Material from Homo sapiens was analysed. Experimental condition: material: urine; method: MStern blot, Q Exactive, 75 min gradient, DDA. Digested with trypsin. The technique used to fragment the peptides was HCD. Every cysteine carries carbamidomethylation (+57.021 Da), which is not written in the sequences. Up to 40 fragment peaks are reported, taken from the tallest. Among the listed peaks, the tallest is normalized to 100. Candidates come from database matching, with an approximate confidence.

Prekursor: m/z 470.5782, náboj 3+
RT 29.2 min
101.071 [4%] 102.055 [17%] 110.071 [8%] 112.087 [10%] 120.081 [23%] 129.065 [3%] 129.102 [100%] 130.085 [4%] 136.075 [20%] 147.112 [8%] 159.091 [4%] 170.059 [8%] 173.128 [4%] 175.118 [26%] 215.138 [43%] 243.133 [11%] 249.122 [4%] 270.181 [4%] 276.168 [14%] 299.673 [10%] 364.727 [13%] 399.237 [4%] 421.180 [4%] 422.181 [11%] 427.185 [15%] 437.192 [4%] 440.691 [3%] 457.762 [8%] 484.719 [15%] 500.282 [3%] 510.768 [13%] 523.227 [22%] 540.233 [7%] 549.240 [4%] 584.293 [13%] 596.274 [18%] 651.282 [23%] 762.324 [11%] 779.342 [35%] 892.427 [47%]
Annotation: 101.071 = immonium Q; 102.055 = immonium E; 112.087 = immonium R-NH3; 120.081 = immonium F; 175.118 = y1; 215.138 = a2; 243.133 = b2; 276.168 = int(FK); 422.181 = y3; 500.282 = b4-H2O; 510.768 = y8^2; 523.227 = y4; 584.293 = y9^2; 651.282 = y5; 762.324 = y6-NH3; 779.342 = y6; 892.427 = y7
First choice: LEFKLQQTSCR (prob. 0.99)
Chemical formula: C60H100N18O19S
Protein: Retinoic acid receptor responder protein 2 (RARRES2, Q99969)
Protein positions: 68-78
Species: Homo sapiens